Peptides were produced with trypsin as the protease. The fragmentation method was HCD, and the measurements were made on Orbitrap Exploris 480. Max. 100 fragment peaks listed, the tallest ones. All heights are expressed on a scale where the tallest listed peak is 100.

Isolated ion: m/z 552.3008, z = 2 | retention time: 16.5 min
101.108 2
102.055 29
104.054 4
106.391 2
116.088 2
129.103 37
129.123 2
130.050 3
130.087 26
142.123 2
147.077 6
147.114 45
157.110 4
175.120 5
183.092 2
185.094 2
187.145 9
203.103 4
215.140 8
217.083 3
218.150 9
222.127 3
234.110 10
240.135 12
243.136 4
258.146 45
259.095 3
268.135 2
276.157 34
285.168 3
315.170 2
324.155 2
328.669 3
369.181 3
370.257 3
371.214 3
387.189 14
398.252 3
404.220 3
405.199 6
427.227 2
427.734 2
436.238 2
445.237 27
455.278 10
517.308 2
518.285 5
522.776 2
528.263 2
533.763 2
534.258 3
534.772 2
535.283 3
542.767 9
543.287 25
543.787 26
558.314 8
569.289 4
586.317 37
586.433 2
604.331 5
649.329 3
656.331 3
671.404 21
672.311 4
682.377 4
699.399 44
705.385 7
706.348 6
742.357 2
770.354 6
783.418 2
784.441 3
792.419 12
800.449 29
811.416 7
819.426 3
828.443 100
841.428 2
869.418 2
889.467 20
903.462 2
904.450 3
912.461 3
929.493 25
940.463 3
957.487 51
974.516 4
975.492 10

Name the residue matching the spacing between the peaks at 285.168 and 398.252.
That is a gap of 113.084, so it matches leucine or isoleucine (L/I) (residue mass 113.084).

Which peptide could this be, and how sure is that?
RQLGMLEEK (confidence 0.99)

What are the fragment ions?
101.11 K immonium
102.06 E immonium
104.05 M immonium
129.10 y(1)-H2O
130.09 y(1)-NH3
147.11 y(1)
215.14 internal-LE-CO
243.14 internal-LE
258.15 y(2)-H2O
259.10 internal-EE
276.16 y(2)
285.17 b(2)
370.26 a(3)
387.19 y(3)-H2O
398.25 b(3)
405.20 y(3)
455.28 b(4)
518.29 y(4)
543.79 precursor-NH3^2+
569.29 b(5)-NH3
586.32 b(5)
649.33 y(5)
671.40 a(6)
682.38 b(6)-NH3
699.40 b(6)
706.35 y(6)
800.45 a(7)
811.42 b(7)-NH3
819.43 y(7)
828.44 b(7)
929.49 a(8)
940.46 b(8)-NH3
957.49 b(8)